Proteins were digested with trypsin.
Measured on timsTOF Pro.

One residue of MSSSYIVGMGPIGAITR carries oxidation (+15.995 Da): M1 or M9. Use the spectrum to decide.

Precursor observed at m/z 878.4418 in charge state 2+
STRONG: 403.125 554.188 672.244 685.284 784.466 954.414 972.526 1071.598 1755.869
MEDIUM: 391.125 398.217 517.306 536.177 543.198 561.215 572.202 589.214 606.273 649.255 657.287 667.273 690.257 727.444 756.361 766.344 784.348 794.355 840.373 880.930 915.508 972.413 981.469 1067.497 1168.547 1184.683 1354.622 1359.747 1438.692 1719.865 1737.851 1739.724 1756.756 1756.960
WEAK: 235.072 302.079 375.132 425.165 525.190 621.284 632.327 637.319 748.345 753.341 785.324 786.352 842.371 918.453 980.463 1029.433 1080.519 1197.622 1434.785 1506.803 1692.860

The site that agrees with b6 at 685.284, y10 at 972.526 and y11 at 1071.598 is M1 and not M9. M1 bears the modification, and the peptide is M[+15.9949]SSSYIVGMGPIGAITR.

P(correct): 99%
What each peak is: 235.07 b2, 391.13 b4-H2O, 425.17 internal SSSY, 517.31 y5, 554.19 b5-H2O, 572.20 b5, 621.28 b6-CH4SO, 657.29 a6, 667.27 b6-H2O, 685.28 b6, 727.44 y7, 756.36 a7, 766.34 b7-H2O, 784.35 b7, 784.47 y8, 915.51 y9, 954.41 b9-H2O, 972.41 b9, 972.53 y10, 1029.43 b10, 1071.60 y11, 1184.68 y12, 1434.79 y14, 1755.87 precursor